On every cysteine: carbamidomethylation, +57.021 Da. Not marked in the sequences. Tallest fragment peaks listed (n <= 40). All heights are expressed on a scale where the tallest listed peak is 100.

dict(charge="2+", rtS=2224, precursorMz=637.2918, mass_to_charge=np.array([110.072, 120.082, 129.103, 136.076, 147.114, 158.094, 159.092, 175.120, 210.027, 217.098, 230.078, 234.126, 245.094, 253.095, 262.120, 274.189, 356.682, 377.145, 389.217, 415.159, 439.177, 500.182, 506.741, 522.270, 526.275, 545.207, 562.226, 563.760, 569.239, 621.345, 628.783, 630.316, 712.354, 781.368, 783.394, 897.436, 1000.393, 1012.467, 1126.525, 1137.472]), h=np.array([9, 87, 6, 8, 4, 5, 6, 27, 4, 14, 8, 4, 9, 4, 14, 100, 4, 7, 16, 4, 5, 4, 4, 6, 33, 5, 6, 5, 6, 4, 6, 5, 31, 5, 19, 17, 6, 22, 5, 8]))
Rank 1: FNDNAWHDVR (prob. 0.99)
Formula: C56H76N18O17 | Monoisotopic mass: 1272.5636 Da | Matched intensity: 85% | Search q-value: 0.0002 | Neutral mass: 1272.569 Da
What each peak is:
110.072  Imm-H
120.082  Imm-F
158.094  y1-NH3
159.092  Imm-W
175.120  y1
230.078  int. ND
234.126  a2
245.094  b2-NH3
253.095  int. HD
262.120  b2
274.189  y2
356.682  y5^2
377.145  b3
389.217  y3
415.159  int. NDNA
439.177  int. WHD
506.741  y8^2
526.275  y4
545.207  b5-NH3
562.226  b5
563.760  y9^2
628.783  p-NH3^2
712.354  y5
783.394  y6
897.436  y7
1000.393  b8
1012.467  y8

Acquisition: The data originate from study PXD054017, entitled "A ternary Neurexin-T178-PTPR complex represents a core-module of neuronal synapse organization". The study's record names Mus musculus and Rattus norvegicus. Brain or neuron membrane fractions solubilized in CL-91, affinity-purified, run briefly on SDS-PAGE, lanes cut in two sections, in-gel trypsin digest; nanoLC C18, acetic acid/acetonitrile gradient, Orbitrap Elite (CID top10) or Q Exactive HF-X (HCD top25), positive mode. The digest was prepared with trypsin. MS/MS fragmentation: HCD.